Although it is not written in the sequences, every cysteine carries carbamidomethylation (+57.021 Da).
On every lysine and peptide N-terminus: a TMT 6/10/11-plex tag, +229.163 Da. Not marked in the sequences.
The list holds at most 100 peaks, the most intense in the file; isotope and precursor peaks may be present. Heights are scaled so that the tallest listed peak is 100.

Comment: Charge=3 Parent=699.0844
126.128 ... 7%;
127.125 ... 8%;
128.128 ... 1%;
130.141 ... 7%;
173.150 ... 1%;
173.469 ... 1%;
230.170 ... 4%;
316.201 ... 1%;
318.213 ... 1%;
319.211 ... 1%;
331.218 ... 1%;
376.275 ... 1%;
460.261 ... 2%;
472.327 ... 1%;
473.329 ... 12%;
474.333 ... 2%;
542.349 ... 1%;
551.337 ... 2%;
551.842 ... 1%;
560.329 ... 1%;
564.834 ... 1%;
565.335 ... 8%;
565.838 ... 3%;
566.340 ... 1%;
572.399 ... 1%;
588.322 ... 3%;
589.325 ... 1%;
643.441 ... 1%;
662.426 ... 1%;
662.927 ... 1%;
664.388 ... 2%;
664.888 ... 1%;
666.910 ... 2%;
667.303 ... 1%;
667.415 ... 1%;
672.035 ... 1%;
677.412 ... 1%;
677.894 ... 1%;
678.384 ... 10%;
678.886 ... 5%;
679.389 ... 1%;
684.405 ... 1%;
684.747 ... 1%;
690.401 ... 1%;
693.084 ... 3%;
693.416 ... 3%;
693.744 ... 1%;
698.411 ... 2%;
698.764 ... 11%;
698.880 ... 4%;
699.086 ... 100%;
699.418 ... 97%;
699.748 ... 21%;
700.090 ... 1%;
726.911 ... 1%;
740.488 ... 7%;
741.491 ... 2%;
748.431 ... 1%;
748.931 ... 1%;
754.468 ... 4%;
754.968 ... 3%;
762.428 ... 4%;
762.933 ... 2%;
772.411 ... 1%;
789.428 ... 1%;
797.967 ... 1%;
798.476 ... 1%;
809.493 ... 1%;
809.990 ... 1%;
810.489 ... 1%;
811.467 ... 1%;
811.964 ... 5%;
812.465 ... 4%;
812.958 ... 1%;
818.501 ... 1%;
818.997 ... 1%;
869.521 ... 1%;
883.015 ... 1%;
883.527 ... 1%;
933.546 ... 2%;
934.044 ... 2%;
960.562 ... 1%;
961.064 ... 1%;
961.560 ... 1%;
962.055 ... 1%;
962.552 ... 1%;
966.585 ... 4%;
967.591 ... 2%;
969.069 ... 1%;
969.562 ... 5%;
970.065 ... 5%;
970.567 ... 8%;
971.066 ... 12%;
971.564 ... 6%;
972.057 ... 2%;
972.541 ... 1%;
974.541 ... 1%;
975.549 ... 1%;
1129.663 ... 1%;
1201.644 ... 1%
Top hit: TEQPSKPEPAVPK (99%)
Mods: only the fixed ones
Elemental formula: C86[13C]12H162N19[15N]3O27
Monoisotopic mass: 2094.2293 Da
Intensity explained: 79%
Cleavages seen: 10 of 12
Precursor neutral mass: 2094.231 Da
Residues the ladder does not order: P4-S5, P7-E8
Peaks accounted for: tag reporter 126.128, tag reporter 127.125, tag reporter 128.128, tag reporter 130.141, cleaved tag 230.170, b1 331.218, y1 376.275, b2 460.261, y2 473.329, y2 iso1 474.333, int(PSK) 542.349, a3 560.329, b6++ 565.335, b6++ iso1 565.838, b6++ iso2 566.340, y3 572.399, b3 588.322, b3 iso1 589.325, y4 643.441, y8++ 662.426, y8++ iso1 662.927, b8++ 678.384, b8++ iso1 678.886, b8++ iso2 679.389, prec-H2O+++ 693.084, prec-H2O+++ iso1 693.416, prec+++ 699.086, prec+++ iso1 699.418, prec+++ iso2 699.748, b9++ 726.911, y5 740.488, y5 iso1 741.491, y10++ 754.468, y10++ iso1 754.968, b10++ 762.428, b10++ iso1 762.933, b5 772.411, y11-H2O++ 809.493, y11-NH3++ 809.990, y11-NH3++ iso1 810.489, b11++ 811.964, b11++ iso1 812.465, y11++ 818.501, y11++ iso1 818.997, y12++ 883.015, y7 966.585, y7 iso1 967.591, b6 1129.663

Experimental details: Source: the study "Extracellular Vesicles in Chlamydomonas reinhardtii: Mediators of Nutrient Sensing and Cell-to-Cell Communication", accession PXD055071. The analysed material came from Chlamydomonas reinhardtii. Recorded for this sample: material: extracellular vesicles from culture medium. Proteins were subjected to digestion with trypsin. Fragment spectra were generated by HCD and measured on Orbitrap Fusion.